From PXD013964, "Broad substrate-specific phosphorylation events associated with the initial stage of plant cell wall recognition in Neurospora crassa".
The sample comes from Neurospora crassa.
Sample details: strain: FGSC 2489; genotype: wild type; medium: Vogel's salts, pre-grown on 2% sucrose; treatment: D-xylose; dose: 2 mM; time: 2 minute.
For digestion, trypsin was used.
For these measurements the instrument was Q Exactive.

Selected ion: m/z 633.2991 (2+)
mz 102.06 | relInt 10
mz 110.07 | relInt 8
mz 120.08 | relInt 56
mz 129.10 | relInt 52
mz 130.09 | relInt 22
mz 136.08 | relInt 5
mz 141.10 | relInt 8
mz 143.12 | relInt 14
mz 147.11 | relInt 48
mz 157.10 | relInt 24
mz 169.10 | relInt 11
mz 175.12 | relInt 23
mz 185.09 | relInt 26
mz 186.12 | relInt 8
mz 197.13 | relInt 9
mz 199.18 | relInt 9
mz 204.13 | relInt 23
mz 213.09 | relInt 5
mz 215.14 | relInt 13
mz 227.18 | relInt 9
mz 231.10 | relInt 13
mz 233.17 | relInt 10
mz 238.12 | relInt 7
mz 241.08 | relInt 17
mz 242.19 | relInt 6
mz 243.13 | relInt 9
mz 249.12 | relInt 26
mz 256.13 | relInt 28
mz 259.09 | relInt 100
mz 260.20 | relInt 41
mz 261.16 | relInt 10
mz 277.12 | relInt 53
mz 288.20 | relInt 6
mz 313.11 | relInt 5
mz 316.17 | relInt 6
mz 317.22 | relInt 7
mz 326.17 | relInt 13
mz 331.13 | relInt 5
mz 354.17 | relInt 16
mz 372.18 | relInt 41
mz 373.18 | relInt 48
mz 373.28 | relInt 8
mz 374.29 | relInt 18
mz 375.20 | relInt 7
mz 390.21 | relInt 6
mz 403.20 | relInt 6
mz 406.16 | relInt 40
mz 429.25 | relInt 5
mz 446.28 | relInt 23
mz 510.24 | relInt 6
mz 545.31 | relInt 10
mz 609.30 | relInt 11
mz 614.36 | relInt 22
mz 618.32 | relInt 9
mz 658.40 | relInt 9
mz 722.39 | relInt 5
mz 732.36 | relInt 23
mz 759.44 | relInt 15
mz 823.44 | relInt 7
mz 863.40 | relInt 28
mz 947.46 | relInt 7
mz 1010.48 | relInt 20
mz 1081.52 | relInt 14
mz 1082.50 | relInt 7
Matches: {"SPAFMNGDTAVR": 0.99}
Elemental formula: C53H84N16O18S
Share of listed intensity explained: 26%
Cleavages seen: 7 of 11
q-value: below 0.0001
Protein: Uncharacterized protein (NCU09504, U9W2T6)
Location: 196-207
Precursor neutral mass: 1264.584 Da
Peaks accounted for:
ion	m/z
imm. F	120.08
a2	157.10
y1	175.12
b2	185.09
b3-H2O	238.12
b3	256.13
int. PAF	316.17
a4	375.20
b4	403.20
y4-NH3	429.25
y4	446.28
y6	618.32
y7	732.36
y8	863.40
y9	1010.48
y10	1081.52